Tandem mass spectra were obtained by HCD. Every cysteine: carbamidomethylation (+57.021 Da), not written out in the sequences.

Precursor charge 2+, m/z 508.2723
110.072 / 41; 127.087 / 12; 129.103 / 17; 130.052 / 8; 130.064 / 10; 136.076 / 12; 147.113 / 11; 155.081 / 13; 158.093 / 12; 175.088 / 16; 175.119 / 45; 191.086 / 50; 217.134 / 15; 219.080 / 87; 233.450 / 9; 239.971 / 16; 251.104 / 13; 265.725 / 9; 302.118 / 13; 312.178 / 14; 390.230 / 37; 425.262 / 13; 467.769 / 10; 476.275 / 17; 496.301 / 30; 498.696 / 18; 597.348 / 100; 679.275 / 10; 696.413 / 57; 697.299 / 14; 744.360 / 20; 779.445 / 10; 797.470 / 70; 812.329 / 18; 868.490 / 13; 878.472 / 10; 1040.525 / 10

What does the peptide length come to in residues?
9 residues.

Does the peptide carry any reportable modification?
Yes, oxidation on M1.

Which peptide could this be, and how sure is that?
  M[Oxidation]ATVTALHR, 0.99

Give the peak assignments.
597.348  y5
219.080  b2
797.470  y7
696.413  y6
191.086  a2
175.119  y1
110.072  imm. H
390.230  y7-H2O++
496.301  y4
476.275  precursor-CH4SO++
312.178  y2
155.081  b2-CH4SO
302.118  b3-H2O
868.490  y8
425.262  y3
158.093  y1-NH3
779.445  y7-H2O